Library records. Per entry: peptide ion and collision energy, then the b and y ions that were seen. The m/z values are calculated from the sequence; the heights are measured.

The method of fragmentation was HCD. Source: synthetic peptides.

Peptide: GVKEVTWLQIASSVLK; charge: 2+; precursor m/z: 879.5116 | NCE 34
> '147.113' '39' "y_1"
> '260.197' '25' "y_2"
> '414.235' '61' "b_4"
> '446.297' '22' "y_4"
> '513.303' '33' "b_5"
> '533.329' '42' "y_5"
> '604.366' '44' "y_6"
> '614.351' '19' "b_6"
> '717.451' '50' "y_7"
> '800.430' '22' "b_7"
> '801.467' '36' "y_14++"
> '845.509' '47' "y_8"
> '958.593' '67' "y_9"
> '1144.672' '50' "y_10"
> '1245.720' '100' "y_11"
> '1344.789' '58' "y_12"
> '1473.831' '42' "y_13"

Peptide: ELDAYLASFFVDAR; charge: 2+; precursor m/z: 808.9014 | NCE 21
> '175.119' '4' "y_1"
> '243.134' '8' "b_2"
> '246.156' '13' "y_2"
> '358.161' '13' "b_3"
> '361.183' '23' "y_3"
> '429.198' '21' "b_4"
> '460.251' '16' "y_4"
> '592.261' '41' "b_5"
> '594.806' '3' "y_10++"
> '607.320' '30' "y_5"
> '687.838' '2' "y_12++"
> '705.345' '35' "b_6"
> '754.388' '28' "y_6"
> '776.383' '26' "b_7"
> '841.420' '78' "y_7"
> '863.415' '9' "b_8"
> '912.457' '100' "y_8"
> '1010.483' '4' "b_9"
> '1025.542' '70' "y_9"
> '1157.551' '4' "b_10"
> '1188.605' '27' "y_10"
> '1256.620' '4' "b_11"
> '1259.642' '6' "y_11"
> '1374.669' '9' "y_12"

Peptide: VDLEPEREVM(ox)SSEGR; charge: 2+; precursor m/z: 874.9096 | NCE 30
> '175.119' '7' "y_1"
> '215.103' '4' "b_2"
> '232.140' '23' "y_2"
> '328.187' '7' "b_3"
> '361.183' '2' "y_3"
> '448.215' '5' "y_4"
> '457.229' '2' "b_4"
> '533.751' '6' "y_9++"
> '535.247' '4' "y_5"
> '646.799' '23' "y_11++"
> '711.320' '2' "y_12++"
> '759.343' '2' "b_13++"
> '767.862' '100' "y_13++"
> '781.351' '2' "y_7"
> '839.426' '2' "b_7"
> '968.468' '2' "b_8"
> '1517.679' '4' "b_13"

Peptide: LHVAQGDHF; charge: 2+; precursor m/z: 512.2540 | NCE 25
> '166.086' '2' "y_1"
> '251.150' '82' "b_2"
> '303.145' '8' "y_2"
> '350.219' '33' "b_3"
> '418.172' '1' "y_3"
> '421.256' '4' "b_4"
> '429.714' '21' "b_8++"
> '455.712' '63' "y_8++"
> '475.194' '7' "y_4"
> '549.314' '3' "b_5"
> '603.252' '5' "y_5"
> '674.289' '47' "y_6"
> '721.363' '6' "b_7"
> '773.358' '100' "y_7"
> '858.422' '2' "b_8"
> '910.417' '2' "y_8"

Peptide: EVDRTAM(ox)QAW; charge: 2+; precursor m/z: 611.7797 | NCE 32
> '205.097' '100' "y_1"
> '229.118' '10' "b_2"
> '276.134' '28' "y_2"
> '410.187' '10' "b_7++"
> '474.216' '5' "b_8++"
> '500.246' '7' "b_4"
> '509.735' '10' "b_9++"
> '672.331' '30' "b_6"
> '819.367' '73' "b_7"
> '947.425' '45' "b_8"
> '1018.462' '48' "b_9"

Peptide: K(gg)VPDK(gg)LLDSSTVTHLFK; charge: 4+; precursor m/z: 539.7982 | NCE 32
> '147.113' '30' "y_1"
> '204.136' '9' "y_3++"
> '272.666' '8' "y_4++"
> '294.181' '33' "y_2"
> '323.190' '8' "y_5++"
> '342.214' '100' "b_2"
> '372.724' '6' "y_6++"
> '398.719' '7' "b_5++"
> '407.265' '23' "y_3"
> '423.248' '16' "y_7++"
> '466.764' '24' "y_8++"
> '510.280' '48' "y_9++"
> '511.803' '6' "b_7++"
> '534.966' '5' "y_13+++"
> '544.324' '33' "y_4"
> '554.293' '7' "b_4"
> '567.793' '76' "y_10++"
> '569.317' '26' "b_8++"
> '605.660' '46' "y_15+++"
> '624.335' '64' "y_11++"
> '645.372' '92' "y_5"
> '680.877' '17' "y_12++"
> '744.440' '54' "y_6"
> '796.431' '29' "b_5"
> '801.946' '4' "y_13++"
> '845.488' '54' "y_7"
> '859.460' '6' "y_14++"
> '907.986' '12' "y_15++"
> '909.515' '10' "b_6"
> '932.520' '30' "y_8"
> '1019.552' '35' "y_9"
> '1134.579' '29' "y_10"
> '1247.663' '6' "y_11"

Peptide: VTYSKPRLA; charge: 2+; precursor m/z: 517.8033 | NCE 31
> '201.123' '28' "b_2"
> '292.698' '4' "y_5++"
> '336.214' '9' "y_6++"
> '359.240' '2' "y_3"
> '364.187' '2' "b_3"
> '416.737' '2' "b_7++"
> '417.745' '63' "y_7++"
> '451.219' '3' "b_4"
> '456.293' '75' "y_4"
> '468.269' '80' "y_8++"
> '584.388' '28' "y_5"
> '671.420' '97' "y_6"
> '834.483' '100' "y_7"
> '935.531' '26' "y_8"

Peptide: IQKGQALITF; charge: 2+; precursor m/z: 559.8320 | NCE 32
> '166.086' '56' "y_1"
> '242.150' '15' "b_2"
> '267.134' '100' "y_2"
> '313.685' '3' "b_6++"
> '426.769' '5' "b_8++"
> '477.293' '7' "b_9++"
> '626.362' '21' "b_6"
> '739.446' '48' "b_7"
> '852.530' '26' "b_8"
> '877.514' '9' "y_8"
> '953.578' '4' "b_9"

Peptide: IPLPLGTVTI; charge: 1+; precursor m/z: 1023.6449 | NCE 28
> '211.144' '45' "b_2"
> '233.150' '8' "y_2"
> '324.228' '23' "b_3"
> '332.218' '1' "y_3"
> '421.281' '34' "b_4"
> '433.266' '1' "y_4"
> '490.287' '3' "y_5"
> '534.365' '23' "b_5"
> '591.386' '11' "b_6"
> '603.371' '2' "y_6"
> '692.434' '12' "b_7"
> '700.424' '100' "y_7"
> '791.503' '24' "b_8"
> '813.508' '8' "y_8"
> '892.550' '10' "b_9"
> '910.561' '13' "y_9"

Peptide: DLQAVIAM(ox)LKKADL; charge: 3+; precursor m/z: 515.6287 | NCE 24
> '132.102' '1' "y_1"
> '229.118' '25' "b_2"
> '247.129' '2' "y_2"
> '357.177' '13' "b_3"
> '417.741' '1' "y_7++"
> '428.214' '7' "b_4"
> '446.261' '1' "y_4"
> '453.260' '10' "y_8++"
> '509.802' '22' "y_9++"
> '527.282' '1' "b_5"
> '559.336' '33' "y_10++"
> '594.855' '100' "y_11++"
> '649.879' '6' "b_12++"
> '658.884' '90' "y_12++"
> '905.512' '2' "y_8"

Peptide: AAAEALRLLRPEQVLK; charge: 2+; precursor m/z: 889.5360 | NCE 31
> '143.081' '25' "b_2"
> '147.113' '75' "y_1"
> '214.119' '33' "b_3"
> '260.197' '50' "y_2"
> '343.161' '25' "b_4"
> '359.265' '17' "y_3"
> '414.198' '33' "b_5"
> '487.324' '25' "y_4"
> '527.282' '8' "b_6"
> '533.330' '17' "b_10++"
> '646.378' '100' "b_12++"
> '683.383' '25' "b_7"
> '710.407' '50' "b_13++"
> '713.419' '67' "y_6"
> '718.459' '92' "y_12++"
> '759.941' '58' "b_14++"
> '796.468' '8' "b_8"
> '816.483' '75' "b_15++"
> '869.520' '25' "y_7"
> '909.552' '33' "b_9"
> '982.604' '25' "y_8"
> '1065.653' '33' "b_10"
> '1095.688' '25' "y_9"
> '1291.748' '17' "b_12"

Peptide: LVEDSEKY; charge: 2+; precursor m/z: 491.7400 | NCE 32
> '182.081' '15' "y_1"
> '213.160' '39' "b_2"
> '310.176' '40' "y_2"
> '342.202' '2' "b_3"
> '435.198' '2' "y_7++"
> '439.219' '5' "y_3"
> '526.251' '22' "y_4"
> '641.278' '28' "y_5"
> '770.320' '100' "y_6"
> '869.389' '37' "y_7"